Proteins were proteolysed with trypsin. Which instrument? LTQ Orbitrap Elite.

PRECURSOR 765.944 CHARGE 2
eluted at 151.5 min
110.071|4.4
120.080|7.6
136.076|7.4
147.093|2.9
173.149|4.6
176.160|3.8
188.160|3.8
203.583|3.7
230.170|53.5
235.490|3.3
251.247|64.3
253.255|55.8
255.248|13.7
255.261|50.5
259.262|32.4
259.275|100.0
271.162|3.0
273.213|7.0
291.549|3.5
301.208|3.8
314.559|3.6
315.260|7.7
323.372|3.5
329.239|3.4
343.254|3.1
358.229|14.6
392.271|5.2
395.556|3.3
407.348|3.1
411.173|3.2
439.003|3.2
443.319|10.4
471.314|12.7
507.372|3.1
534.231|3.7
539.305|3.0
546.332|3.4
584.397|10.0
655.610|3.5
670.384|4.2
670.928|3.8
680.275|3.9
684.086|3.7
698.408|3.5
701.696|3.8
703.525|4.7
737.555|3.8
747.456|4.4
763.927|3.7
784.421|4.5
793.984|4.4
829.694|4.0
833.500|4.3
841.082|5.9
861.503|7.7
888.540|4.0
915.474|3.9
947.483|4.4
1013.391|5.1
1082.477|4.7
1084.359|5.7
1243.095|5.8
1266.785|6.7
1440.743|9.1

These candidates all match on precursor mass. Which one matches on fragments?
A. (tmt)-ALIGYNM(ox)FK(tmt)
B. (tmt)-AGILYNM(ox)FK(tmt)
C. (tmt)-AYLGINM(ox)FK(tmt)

Selected: B, (tmt)-AGILYNM(ox)FK(tmt). b and y ions matched in the spectrum: 7 for A, 9 for B and 5 for C.

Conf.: 99%
Fragment matches: 120.080 (Imm-F), 136.076 (Imm-Y), 230.170 (intact tag), 273.213 (a1), 301.208 (b1), 358.229 (b2), 443.319 (a3), 471.314 (b3), 584.397 (b4), 670.384 (y3), 747.456 (b5), 784.421 (y4), 861.503 (b6), 947.483 (y5)